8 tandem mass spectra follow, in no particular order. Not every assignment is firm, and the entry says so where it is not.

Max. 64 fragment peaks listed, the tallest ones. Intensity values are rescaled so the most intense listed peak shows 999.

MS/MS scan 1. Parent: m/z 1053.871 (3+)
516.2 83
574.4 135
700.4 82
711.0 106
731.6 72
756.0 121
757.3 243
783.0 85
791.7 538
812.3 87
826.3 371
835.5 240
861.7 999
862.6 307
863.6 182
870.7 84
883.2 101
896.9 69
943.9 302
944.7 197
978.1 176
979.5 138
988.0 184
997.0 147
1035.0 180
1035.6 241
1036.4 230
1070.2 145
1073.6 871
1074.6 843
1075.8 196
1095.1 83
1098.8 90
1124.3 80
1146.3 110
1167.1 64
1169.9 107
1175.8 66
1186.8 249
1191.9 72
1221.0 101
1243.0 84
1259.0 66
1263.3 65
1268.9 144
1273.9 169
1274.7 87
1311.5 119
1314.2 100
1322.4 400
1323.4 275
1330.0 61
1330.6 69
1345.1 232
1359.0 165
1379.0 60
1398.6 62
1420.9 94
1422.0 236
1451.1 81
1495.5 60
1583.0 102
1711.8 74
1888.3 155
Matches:
1. [Carbamidomethyl]-DQIGVSGGVASFVC[Carbamidomethyl]QATGDPKPRVTWNKK (prob. 0.20)
2. D[Carbamidomethyl]QIGVSGGVASFVC[Carbamidomethyl]QATGDPKPRVTWNKK (prob. 0.10)
3. LYDDIDFDIEEFAKDVGAQILLHSHKK (prob. 0.10)
Peak labels, assuming the first:
  943.9 y16^2
  835.5 y23^3
  1345.1 y25^2
  1175.8 b12
  896.9 b18^2
  1243.0 b24^2 or y23-H2O^2

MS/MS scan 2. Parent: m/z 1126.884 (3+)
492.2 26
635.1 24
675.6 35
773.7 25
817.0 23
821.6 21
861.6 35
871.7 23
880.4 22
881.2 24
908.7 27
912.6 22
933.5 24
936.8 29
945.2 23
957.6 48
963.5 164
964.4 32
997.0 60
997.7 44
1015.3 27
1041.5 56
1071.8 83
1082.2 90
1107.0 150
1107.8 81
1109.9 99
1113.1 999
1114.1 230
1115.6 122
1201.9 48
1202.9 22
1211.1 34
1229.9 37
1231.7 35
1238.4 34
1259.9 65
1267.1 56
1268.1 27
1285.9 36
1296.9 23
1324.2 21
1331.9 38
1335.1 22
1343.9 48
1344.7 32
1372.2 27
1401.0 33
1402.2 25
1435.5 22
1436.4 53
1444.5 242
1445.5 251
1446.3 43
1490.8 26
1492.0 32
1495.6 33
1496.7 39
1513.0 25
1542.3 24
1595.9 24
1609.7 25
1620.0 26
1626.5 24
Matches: unknown

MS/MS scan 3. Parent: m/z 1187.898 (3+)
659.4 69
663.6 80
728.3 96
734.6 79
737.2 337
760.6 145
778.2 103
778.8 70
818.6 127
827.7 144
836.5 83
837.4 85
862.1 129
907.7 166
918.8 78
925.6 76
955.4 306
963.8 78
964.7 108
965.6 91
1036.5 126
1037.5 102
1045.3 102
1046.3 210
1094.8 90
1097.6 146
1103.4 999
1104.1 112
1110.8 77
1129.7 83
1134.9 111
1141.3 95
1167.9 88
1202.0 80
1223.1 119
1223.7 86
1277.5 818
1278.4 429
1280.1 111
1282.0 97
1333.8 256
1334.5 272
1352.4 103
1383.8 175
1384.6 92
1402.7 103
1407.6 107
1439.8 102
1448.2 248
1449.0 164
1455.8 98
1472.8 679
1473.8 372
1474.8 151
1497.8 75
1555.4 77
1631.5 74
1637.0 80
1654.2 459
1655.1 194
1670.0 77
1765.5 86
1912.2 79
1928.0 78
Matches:
1. [Carbamyl]-IFTSLEPEHDLNDVC[Carbamidomethyl]LYPNSGMLLTANETPK (prob. 0.35)
Peak labels:
  659.4 y6
  760.6 y7
  1472.8 y14
  737.2 y14^2
  818.6 y15^2
  955.4 y17^2
  734.6 b6
  1097.6 b9
  663.6 b11^2
  1439.8 b12
  778.2 b13^2
  1654.2 b14
  827.7 b14^2
  907.7 b15^2
  1223.1 b21^2
  1455.8 y14-NH3
  1036.5 b17-H2O^2
  1473.8 y14+i
  1655.1 b14+i

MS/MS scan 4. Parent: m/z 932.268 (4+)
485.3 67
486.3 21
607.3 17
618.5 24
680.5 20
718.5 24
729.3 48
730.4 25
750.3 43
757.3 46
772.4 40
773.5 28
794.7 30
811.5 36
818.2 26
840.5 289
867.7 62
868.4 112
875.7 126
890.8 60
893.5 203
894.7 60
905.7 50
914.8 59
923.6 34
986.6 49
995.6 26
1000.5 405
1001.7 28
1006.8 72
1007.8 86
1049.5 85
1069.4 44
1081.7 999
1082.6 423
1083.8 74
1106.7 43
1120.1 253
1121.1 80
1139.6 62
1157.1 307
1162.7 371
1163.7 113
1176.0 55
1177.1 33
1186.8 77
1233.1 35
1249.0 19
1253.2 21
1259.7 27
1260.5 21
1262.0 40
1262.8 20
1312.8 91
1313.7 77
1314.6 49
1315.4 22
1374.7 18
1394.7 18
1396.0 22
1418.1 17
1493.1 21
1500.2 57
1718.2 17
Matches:
1. [Carbamidomethyl]-LAQDPFPLYPGEVLEKDITPLQVVLPNTALHLK (prob. 0.15)
2. LAQD[Carbamidomethyl]PFPLYPGEVLEKDITPLQVVLPNTALHLK (prob. 0.15)
The site of the modification is ambiguous.
Peak labels, assuming the first:
  893.5 y8
  1006.8 y9
  1000.5 y18^2
  1312.8 y24^2
  1081.7 y29^3
  1120.1 y30^3
  1162.7 y31^3
  485.3 b4
  729.3 b6
  1186.8 y11-H2O
  875.7 y24^3 or y8-H2O
  486.3 b4+i
  730.4 b6+i
  894.7 y8+i

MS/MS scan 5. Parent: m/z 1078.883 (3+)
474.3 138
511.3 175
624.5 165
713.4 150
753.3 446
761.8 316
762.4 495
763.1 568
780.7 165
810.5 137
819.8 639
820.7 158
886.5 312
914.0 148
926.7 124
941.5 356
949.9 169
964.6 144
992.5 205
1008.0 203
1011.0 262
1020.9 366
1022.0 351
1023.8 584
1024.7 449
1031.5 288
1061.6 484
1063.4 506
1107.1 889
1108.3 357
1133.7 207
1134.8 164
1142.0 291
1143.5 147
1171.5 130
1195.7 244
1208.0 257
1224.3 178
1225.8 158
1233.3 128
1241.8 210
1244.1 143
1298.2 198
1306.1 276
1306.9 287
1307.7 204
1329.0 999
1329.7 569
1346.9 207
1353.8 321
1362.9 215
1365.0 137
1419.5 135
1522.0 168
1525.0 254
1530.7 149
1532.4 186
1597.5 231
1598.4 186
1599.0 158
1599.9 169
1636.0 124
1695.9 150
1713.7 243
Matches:
1. [Carbamyl]-VALALLEAQAATGTIMDPHSPESLSVDEAVR (prob. 0.40)
Peak labels:
  474.3 y4
  713.4 y13^2
  819.8 y15^2
  941.5 y17^2
  1020.9 y19^2
  1142.0 y22^2
  1241.8 y24^2
  1306.1 y25^2
  1362.9 y26^2
  1419.5 y27^2
  511.3 b5
  624.5 b6
  753.3 b7
  1023.8 b10
  1195.7 b12
  1353.8 b14
  1530.7 b30^2
  810.5 y15-H2O^2
  1522.0 b30-H2O^2
  761.8 y22^3 or y14^2
  1024.7 b10+i

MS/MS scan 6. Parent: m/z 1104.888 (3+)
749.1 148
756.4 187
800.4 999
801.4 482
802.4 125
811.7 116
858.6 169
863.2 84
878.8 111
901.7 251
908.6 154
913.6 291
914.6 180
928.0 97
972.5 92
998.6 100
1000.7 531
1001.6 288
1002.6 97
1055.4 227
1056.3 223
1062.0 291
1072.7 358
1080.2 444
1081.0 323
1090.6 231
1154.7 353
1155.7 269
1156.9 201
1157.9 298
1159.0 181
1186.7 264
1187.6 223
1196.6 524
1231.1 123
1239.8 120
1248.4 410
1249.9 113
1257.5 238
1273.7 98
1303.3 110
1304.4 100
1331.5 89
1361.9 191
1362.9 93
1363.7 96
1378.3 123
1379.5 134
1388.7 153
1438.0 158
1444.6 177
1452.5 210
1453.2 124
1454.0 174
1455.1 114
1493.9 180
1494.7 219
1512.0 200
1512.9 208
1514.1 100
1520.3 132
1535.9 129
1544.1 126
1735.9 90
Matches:
1. VQVLDTNDLRPLFS[Phospho]PTSYSVSLPENTAIR (prob. 0.60)
2. VQVLDTNDLRPLFSPTS[Phospho]YSVSLPENTAIR (prob. 0.10)
3. VQVLDTNDLRPLFSPT[Phospho]SYSVSLPENTAIR (prob. 0.10)
4. VQVLDTNDLRPLFSPTSYS[Phospho]VSLPENTAIR (prob. 0.05)
The site of the modification is ambiguous.
Peak labels, assuming the first:
  800.4 y7
  913.6 y8
  1000.7 y9
  1186.7 y11
  901.7 y16^2
  1080.2 y19^2
  998.6 b9
  1154.7 b10
  1512.0 b13
  1257.5 b22^2
  1248.4 b22-H2O^2
  1378.3 b25-H3PO4^2
  1493.9 y26^2 or b13-H2O
  1072.7 precursor-H3PO4^3
  801.4 y7+i
  914.6 y8+i
  1001.6 y9+i
  1155.7 b10+i
  1187.6 y11+i
  1512.9 b13+i

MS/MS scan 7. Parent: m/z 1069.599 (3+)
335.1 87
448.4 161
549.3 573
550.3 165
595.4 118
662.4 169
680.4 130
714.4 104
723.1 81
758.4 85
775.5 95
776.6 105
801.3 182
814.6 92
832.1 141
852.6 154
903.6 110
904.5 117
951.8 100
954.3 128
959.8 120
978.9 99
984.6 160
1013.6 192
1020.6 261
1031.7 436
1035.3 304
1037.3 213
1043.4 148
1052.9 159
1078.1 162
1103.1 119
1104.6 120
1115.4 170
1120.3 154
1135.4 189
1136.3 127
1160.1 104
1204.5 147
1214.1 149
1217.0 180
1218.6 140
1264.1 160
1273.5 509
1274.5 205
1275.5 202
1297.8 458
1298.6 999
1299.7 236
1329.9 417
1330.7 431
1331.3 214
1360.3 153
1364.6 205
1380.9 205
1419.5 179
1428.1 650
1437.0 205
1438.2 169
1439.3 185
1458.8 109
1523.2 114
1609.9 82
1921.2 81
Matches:
1. SILLSVPLLVVDNK[Carbamyl]QEIAEAQQLITIC[Carbamidomethyl]R (prob. 0.30)
Peak labels:
  335.1 y2
  448.4 y3
  549.3 y4
  662.4 y5
  775.5 y6
  903.6 y7
  1031.7 y8
  1037.3 y17^2
  1297.8 y22^2
  832.1 b15^2
  1217.0 b22^2
  1273.5 b23^2
  1329.9 b24^2
  1437.0 b26^2
  758.4 y6-NH3
  1013.6 y8-H2O
  595.4 b6-H2O
  1428.1 b26-H2O^2
  550.3 y4+i

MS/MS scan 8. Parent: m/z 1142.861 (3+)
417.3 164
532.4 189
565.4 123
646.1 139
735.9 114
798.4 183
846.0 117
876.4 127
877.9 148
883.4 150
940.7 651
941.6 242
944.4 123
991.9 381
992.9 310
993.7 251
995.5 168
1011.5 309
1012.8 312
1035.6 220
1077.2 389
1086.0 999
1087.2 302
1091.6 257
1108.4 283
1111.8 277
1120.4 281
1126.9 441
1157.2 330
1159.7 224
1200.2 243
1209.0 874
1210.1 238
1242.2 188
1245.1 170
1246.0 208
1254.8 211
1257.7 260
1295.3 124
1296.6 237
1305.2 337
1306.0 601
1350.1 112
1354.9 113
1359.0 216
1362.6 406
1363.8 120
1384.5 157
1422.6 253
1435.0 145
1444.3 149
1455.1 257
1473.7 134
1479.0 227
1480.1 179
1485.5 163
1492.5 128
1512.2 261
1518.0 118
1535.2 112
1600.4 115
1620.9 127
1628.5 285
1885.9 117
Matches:
1. [Carbamyl]-QLADLENLAFVTDGNFDSASSLNSDNLDAGNR (prob. 0.40)
Peak labels:
  417.3 y4
  532.4 y5
  1362.6 y13
  1209.0 y23^2
  1422.6 y27^2
  1479.0 y28^2
  1628.5 y31^2
  940.7 b8
  1011.5 b9
  1257.7 b11
  1473.7 b13
  1120.4 b21^2
  944.4 y9-NH3
  941.6 b8+i

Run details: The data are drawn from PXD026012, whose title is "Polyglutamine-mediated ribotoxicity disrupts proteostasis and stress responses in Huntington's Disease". Species in the dataset: Homo sapiens and Mus musculus. Protease for the digest: trypsin. Fragment masses are of low resolution, good to about 0.5 m/z.